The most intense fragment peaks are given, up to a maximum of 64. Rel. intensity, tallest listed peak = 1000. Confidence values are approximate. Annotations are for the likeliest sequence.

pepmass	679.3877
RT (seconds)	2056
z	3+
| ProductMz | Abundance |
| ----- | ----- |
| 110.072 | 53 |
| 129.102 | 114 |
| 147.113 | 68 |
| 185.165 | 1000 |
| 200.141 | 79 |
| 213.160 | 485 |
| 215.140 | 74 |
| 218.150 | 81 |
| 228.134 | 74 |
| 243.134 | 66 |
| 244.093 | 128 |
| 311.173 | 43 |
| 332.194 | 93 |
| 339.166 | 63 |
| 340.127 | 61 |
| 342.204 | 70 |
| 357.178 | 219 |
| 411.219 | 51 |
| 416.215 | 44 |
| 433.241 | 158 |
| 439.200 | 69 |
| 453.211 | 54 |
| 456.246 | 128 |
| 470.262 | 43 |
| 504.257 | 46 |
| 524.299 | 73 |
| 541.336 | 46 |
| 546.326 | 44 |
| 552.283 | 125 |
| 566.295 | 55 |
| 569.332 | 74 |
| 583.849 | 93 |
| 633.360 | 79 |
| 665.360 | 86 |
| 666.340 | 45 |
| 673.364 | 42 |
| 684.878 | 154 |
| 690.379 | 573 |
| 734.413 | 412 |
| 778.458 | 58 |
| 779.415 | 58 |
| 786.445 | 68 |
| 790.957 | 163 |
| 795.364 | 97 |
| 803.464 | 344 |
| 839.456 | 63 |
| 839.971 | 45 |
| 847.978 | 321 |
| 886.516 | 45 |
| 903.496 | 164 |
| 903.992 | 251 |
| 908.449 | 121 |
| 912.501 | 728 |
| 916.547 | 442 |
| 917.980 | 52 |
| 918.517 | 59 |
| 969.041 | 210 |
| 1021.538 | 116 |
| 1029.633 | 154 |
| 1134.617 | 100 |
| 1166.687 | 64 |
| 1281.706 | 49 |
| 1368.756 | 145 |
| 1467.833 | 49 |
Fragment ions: 185.165 = a(2) | 912.501 = y(17)++ | 690.379 = y(7) | 213.160 = b(2) | 916.547 = y(9) | 734.413 = y(14)++ | 803.464 = y(8) | 847.978 = y(16)++ | 903.992 = y(17)-NH3++ | 357.178 = int. LEN | 969.041 = y(18)++ | 903.496 = y(17)-H2O++ | 790.957 = y(15)++ | 433.241 = y(4) | 684.878 = y(13)++ | 1029.633 = y(10) | 1368.756 = y(13) | 244.093 = int. EN | 456.246 = b(4) | 129.102 = y(1)-H2O | 583.849 = y(11)++ | 332.194 = y(3) | 218.150 = y(2) | 200.141 = y(2)-H2O | 633.360 = y(6) | 569.332 = b(5) | 215.140 = int. IT | 228.134 = int. NI | 342.204 = b(3) | 147.113 = y(1) | 786.445 = y(8)-NH3 | 243.134 = int. LE | 1166.687 = y(11) | 839.456 = y(16)-NH3++ | 339.166 = int. LEN-H2O | 340.127 = int. SDH | 453.211 = int. SDHI | 110.072 = imm(H) | 1467.833 = y(14) | 504.257 = b(9)++ | 541.336 = a(5) | 416.215 = y(4)-NH3 | 546.326 = y(5) | 470.262 = int. LENI
Putative peptide: VLENIVSDHILIGSITNAK
Chance of being right: 99%
PTMs: none
Explained intensity: 85%
Cleavages seen: 17 of 18
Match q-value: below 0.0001
Stretches of unproven order: S7-D8

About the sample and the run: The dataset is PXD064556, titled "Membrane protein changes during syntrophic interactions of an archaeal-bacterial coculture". Species in the dataset: Nitratidesulfovibrio vulgaris str. Hildenborough and Methanococcus maripaludis S2. Recorded for this sample: treatment: monoculture; material: whole cells; medium: CCMA medium, anaerobic, 37 °C; time: stationary phase. Digested with trypsin. Data were collected with HCD fragmentation on Orbitrap Exploris 480.